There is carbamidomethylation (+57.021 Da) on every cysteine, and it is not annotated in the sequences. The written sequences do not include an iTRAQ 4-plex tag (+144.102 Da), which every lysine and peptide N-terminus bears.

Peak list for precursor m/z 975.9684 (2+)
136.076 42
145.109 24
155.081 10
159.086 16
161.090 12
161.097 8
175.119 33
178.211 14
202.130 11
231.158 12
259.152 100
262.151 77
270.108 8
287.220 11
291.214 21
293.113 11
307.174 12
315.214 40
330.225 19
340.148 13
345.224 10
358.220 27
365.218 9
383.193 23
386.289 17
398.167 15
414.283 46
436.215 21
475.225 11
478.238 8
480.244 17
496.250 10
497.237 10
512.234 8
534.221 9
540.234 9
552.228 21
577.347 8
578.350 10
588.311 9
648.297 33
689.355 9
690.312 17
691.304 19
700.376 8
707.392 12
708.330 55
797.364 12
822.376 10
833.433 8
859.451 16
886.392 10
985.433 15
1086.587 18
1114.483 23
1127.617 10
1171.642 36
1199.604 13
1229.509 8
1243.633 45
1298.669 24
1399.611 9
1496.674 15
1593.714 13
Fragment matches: 175.119: y1 +R, 262.151: y2 +S, 708.330: y6, 822.376: y7 +N, 985.433: y8 +Y, 1114.483: y9 +E, 1229.509: y10 +D, 1399.611: y12 +GL, 1496.674: y13 +P, 1593.714: y14 +P, 797.364: y14^2, 259.152: b1 +N, 358.220: b2 +V, 691.304: y6-17, 231.158: a1, 330.225: a2, 155.081: int PG, 293.113: int EY, 365.218: int PPGL, 383.193: int PGLD, 480.244: int PPGLD, 512.234: int PGLDE, 534.221: int PFSDS, 136.076: Imm-Y, 145.109: tag ion
Sequence: NVPPGLDEYNPFSDSR
Posterior probability: 99%
Modifications: only the fixed ones; Molecular formula: C83[13C]3H127N22[15N]O29; Intensity explained: 49%; Measured neutral mass: 1949.922 Da; Order not fixed by the main ion series: G5-L6, P11-D14

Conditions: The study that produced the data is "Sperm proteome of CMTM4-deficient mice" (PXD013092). The sample derives from Mus musculus. enzyme=trypsin. For these measurements the instrument was Q Exactive.